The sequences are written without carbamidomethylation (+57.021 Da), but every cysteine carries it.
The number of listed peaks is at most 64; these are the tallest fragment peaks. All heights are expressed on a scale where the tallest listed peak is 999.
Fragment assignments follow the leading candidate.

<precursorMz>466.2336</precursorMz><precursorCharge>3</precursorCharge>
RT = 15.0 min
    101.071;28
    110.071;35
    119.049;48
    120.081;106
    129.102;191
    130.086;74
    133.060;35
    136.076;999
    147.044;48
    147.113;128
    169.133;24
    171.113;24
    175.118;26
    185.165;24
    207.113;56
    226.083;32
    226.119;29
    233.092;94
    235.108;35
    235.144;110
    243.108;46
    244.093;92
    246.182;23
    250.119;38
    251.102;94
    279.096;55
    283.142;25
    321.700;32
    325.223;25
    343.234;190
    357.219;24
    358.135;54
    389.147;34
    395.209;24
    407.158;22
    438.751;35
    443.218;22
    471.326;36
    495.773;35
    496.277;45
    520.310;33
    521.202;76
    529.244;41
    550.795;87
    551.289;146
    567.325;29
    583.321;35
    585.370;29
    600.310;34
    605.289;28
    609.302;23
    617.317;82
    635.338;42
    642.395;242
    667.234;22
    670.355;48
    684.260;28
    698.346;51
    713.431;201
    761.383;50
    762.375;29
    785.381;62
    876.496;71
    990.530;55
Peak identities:
* 101.071 = imm(Q)
* 129.102 = y1-H2O
* 130.086 = y1-NH3
* 136.076 = imm(Y)
* 147.113 = y1
* 207.113 = YA-CO internal
* 235.108 = YA internal
* 243.108 = QN internal
* 244.093 = DQ internal
* 246.182 = y2
* 251.102 = a2
* 279.096 = b2
* 321.700 = y6²⁺
* 325.223 = y3-H2O
* 343.234 = y3
* 357.219 = y7²⁺
* 358.135 = DQN internal
* 389.147 = b3-H2O
* 407.158 = b3
* 438.751 = y8²⁺
* 471.326 = y4
* 495.773 = y9²⁺
* 521.202 = b4
* 551.289 = y10-NH3²⁺
* 585.370 = y5
* 617.317 = y11²⁺
* 642.395 = y6
* 667.234 = b5-NH3
* 684.260 = b5
* 713.431 = y7
* 876.496 = y8
* 990.530 = y9
Matches:
1) YDQNYAGNKPVK (99%)
PTMs: none
Molecular formula: C62H93N17O20
Precursor mass error: +0.5 ppm
Matched intensity: 70%
Observed mass: 1395.679 Da
Stretches of unproven order: none

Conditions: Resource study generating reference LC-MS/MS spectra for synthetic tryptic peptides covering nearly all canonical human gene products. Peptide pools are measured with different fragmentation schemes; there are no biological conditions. Sample conditions: run type: standard. The fragmentation method was HCD. These are synthetic peptides, not a digest.